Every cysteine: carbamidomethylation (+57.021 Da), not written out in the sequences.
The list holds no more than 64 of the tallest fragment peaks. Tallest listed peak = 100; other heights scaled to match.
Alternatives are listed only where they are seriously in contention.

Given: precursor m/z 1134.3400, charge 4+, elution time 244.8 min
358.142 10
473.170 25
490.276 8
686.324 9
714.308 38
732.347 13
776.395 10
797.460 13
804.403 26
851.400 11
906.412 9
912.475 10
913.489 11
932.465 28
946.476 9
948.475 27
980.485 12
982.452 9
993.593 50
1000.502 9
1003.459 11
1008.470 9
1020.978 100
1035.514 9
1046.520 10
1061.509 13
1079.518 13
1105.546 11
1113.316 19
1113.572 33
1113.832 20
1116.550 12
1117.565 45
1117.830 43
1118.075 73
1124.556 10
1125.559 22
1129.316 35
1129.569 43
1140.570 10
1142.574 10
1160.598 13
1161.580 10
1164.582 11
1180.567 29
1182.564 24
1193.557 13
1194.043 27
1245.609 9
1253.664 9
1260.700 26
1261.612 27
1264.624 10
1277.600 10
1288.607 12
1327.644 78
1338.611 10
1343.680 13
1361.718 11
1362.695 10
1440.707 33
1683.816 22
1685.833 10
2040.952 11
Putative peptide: [Carbamyl]-RLSALDNLLNHSSMFLKGARLIPEMDQIFTEVEMTTLEK
Certainty: low
Alternatives: none
Measured neutral mass: 4533.331 Da
Interpreted peaks: 1079.52 y9, 1180.57 y10, 1327.64 y11, 1683.82 y14, 2040.95 y17, 1020.98 y17^2, 1061.51 y9-18, 1125.56 y19-17^2, 358.14 int(PEM), 473.17 int(PEMD), 714.31 int(PEMDQI)

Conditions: This sample is of Homo sapiens origin. Fragmentation used: HCD.